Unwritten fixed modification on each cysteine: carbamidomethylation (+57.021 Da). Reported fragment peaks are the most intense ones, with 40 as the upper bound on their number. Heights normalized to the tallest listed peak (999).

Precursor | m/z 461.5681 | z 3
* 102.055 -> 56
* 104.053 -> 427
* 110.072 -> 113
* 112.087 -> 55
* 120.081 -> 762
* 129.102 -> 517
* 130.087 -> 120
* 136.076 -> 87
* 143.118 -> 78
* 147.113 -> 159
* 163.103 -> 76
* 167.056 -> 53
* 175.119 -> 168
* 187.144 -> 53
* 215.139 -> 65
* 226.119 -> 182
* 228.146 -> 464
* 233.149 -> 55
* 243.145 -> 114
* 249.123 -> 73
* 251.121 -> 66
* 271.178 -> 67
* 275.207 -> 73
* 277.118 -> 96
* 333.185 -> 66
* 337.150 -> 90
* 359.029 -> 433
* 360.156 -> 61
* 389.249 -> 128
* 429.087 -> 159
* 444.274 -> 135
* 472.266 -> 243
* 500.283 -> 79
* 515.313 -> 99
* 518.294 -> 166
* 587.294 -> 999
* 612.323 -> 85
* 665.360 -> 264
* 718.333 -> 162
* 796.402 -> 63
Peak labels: {"y1": 147.113, "y2": 275.207, "y3": 389.249, "y4": 518.294, "y5": 665.360, "y5(2+)": 333.185, "y6": 796.402, "b2": 228.146, "b3(2+)": 163.103, "b4": 472.266, "b5": 587.294, "b6": 718.333, "y1-18": 129.102, "y1-17": 130.087, "y4-18": 500.283, "a4": 444.274, "NK internal": 243.145, "FE-28 internal": 249.123, "FE internal": 277.118, "PFD internal": 360.156, "imm. E": 102.055, "imm. M": 104.053, "imm. R-17": 112.087, "imm. F": 120.081}
Shortlist:
1) RAPFDMFENKK	0.99
Elemental formula: C62H95N17O17S | Calculated monoisotopic mass: 1381.6813 Da | Error: +0.9 ppm | Explained intensity: 74% | From protein: Histidine kinase/HSP90-like ATPase domain-containing protein (DPMN_094843, A0A9D4L5F0) | Residues: 336-346 | Neutral mass: 1381.682 Da

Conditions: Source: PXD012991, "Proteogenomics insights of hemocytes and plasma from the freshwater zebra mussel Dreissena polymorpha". Derived from Dreissena polymorpha. Enzymatic digestion was performed using trypsin. Instrument: Q Exactive.